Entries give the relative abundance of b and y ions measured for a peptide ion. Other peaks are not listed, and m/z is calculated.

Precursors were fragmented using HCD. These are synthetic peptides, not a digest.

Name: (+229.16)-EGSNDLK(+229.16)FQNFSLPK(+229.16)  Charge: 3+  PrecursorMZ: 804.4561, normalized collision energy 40
359.213 ; intensité 150 b1
376.276 ; intensité 180 y1
416.234 ; intensité 50 b2
473.328 ; intensité 1000 y2
503.266 ; intensité 40 b3
586.413 ; intensité 80 y3
601.843 ; intensité 110 b7^2+
617.309 ; intensité 60 b4
673.445 ; intensité 90 y4
675.377 ; intensité 40 b8^2+
732.336 ; intensité 410 b5
739.406 ; intensité 50 b9^2+
783.974 ; intensité 10 y9^2+
796.428 ; intensité 80 b10^2+
820.513 ; intensité 50 y5
840.516 ; intensité 20 y10^2+
845.420 ; intensité 100 b6
869.962 ; intensité 20 b11^2+
913.478 ; intensité 30 b12^2+
934.556 ; intensité 40 y6
1018.546 ; intensité 20 b14^2+
1062.615 ; intensité 20 y7
1202.678 ; intensité 20 b7
1209.683 ; intensité 30 y8

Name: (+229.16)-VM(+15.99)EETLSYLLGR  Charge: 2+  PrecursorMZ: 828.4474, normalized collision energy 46
175.119 ; intensité 1000 y1
232.140 ; intensité 280 y2
329.239 ; intensité 700 b1
345.224 ; intensité 160 y3
458.309 ; intensité 200 y4
476.274 ; intensité 60 b2
605.317 ; intensité 80 b3
621.372 ; intensité 230 y5
708.404 ; intensité 180 y6
734.359 ; intensité 120 b4
821.488 ; intensité 290 y7
835.407 ; intensité 150 b5
922.536 ; intensité 270 y8
948.491 ; intensité 50 b6
1035.523 ; intensité 60 b7
1051.578 ; intensité 190 y9
1180.621 ; intensité 160 y10

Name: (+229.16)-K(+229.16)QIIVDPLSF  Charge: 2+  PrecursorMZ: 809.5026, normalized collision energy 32
166.086 ; intensité 10 y1
253.118 ; intensité 30 y2
463.255 ; intensité 70 y4
520.865 ; intensité 110 b5^2+
578.379 ; intensité 1000 b6^2+
587.428 ; intensité 20 b1
626.905 ; intensité 120 b7^2+
683.447 ; intensité 130 b8^2+
715.487 ; intensité 20 b2
726.963 ; intensité 40 b9^2+
828.571 ; intensité 30 b3
941.655 ; intensité 40 b4
1040.723 ; intensité 40 b5
1155.750 ; intensité 110 b6

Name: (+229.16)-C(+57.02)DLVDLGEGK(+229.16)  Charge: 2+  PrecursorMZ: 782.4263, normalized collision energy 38
376.276 ; intensité 150 y1
390.201 ; intensité 230 b1
433.297 ; intensité 480 y2
505.228 ; intensité 1000 b2
562.340 ; intensité 110 y3
618.312 ; intensité 440 b3
619.361 ; intensité 390 y4
717.380 ; intensité 300 b4
732.445 ; intensité 640 y5
832.407 ; intensité 860 b5
847.472 ; intensité 320 y6
945.491 ; intensité 140 b6
946.541 ; intensité 160 y7
1002.513 ; intensité 90 b7
1059.625 ; intensité 150 y8
1131.555 ; intensité 90 b8
1174.652 ; intensité 70 y9
1188.577 ; intensité 20 b9

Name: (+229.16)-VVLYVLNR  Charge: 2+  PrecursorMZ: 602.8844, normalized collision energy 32
175.119 ; intensité 720 y1
289.162 ; intensité 80 y2
329.239 ; intensité 850 b1
402.246 ; intensité 120 y3
428.307 ; intensité 390 b2
501.314 ; intensité 90 y4
541.391 ; intensité 500 b3
664.378 ; intensité 300 y5
704.454 ; intensité 830 b4
777.462 ; intensité 460 y6
803.523 ; intensité 880 b5
876.530 ; intensité 1000 y7
916.607 ; intensité 440 b6
1030.650 ; intensité 270 b7

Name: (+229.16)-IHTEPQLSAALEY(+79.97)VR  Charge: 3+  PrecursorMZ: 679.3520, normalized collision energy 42
175.119 ; intensité 880 y1
240.660 ; intensité 360 b2^2+
274.187 ; intensité 120 y2
291.184 ; intensité 250 b3^2+
343.254 ; intensité 790 b1
355.705 ; intensité 340 b4^2+
404.232 ; intensité 460 b5^2+
468.261 ; intensité 350 b6^2+
480.313 ; intensité 700 b2
517.217 ; intensité 290 y3
581.361 ; intensité 310 b3
646.260 ; intensité 330 y4
710.403 ; intensité 1000 b4
759.344 ; intensité 360 y5
830.381 ; intensité 430 y6
901.418 ; intensité 340 y7
935.515 ; intensité 80 b6
988.450 ; intensité 410 y8
1101.534 ; intensité 190 y9

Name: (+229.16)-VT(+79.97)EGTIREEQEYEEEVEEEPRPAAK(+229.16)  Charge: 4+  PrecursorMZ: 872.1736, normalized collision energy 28
308.205 ; intensité 30 y4^2+
329.239 ; intensité 140 b1
376.276 ; intensité 130 y1
434.782 ; intensité 1000 y6^2+
499.303 ; intensité 220 y7^2+
510.253 ; intensité 90 b2
533.778 ; intensité 40 b7^2+
563.825 ; intensité 170 y8^2+
615.403 ; intensité 120 y4
628.346 ; intensité 40 y9^2+
639.295 ; intensité 40 b3
662.821 ; intensité 80 b9^2+
677.880 ; intensité 90 y10^2+
742.401 ; intensité 70 y11^2+
791.372 ; intensité 50 b11^2+
806.923 ; intensité 150 y12^2+
859.415 ; intensité 50 y19^3+
949.800 ; intensité 220 y22^3+
952.976 ; intensité 150 y14^2+
992.814 ; intensité 490 y23^3+
1001.946 ; intensité 50 b14^2+
1017.497 ; intensité 90 y15^2+
1066.467 ; intensité 50 b15^2+
1081.526 ; intensité 60 y16^2+
1180.523 ; intensité 60 b17^2+
1210.569 ; intensité 50 y18^2+
1245.044 ; intensité 50 b18^2+
1309.565 ; intensité 110 b19^2+

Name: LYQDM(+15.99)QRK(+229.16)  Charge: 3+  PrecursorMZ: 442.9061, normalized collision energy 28
277.155 ; intensité 60 b2
404.239 ; intensité 60 y4^2+
405.213 ; intensité 50 b3
461.753 ; intensité 180 y5^2+
525.782 ; intensité 1000 y6^2+
607.313 ; intensité 540 y7^2+

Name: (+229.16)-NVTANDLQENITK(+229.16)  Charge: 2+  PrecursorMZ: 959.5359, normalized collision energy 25
344.213 ; intensité 380 b1
376.276 ; intensité 570 y1
443.282 ; intensité 630 b2
477.323 ; intensité 590 y2
544.329 ; intensité 370 b3
590.407 ; intensité 190 y3
615.366 ; intensité 320 b4
704.450 ; intensité 400 y4
729.409 ; intensité 220 b5
833.493 ; intensité 270 y5
844.436 ; intensité 1000 b6
957.520 ; intensité 280 b7
961.552 ; intensité 260 y6
1074.636 ; intensité 800 y7
1085.579 ; intensité 240 b8
1189.663 ; intensité 180 y8
1214.621 ; intensité 280 b9
1303.706 ; intensité 280 y9
1328.664 ; intensité 160 b10
1374.743 ; intensité 260 y10
1441.748 ; intensité 270 b11
1475.790 ; intensité 440 y11
1542.796 ; intensité 170 b12
1574.859 ; intensité 140 y12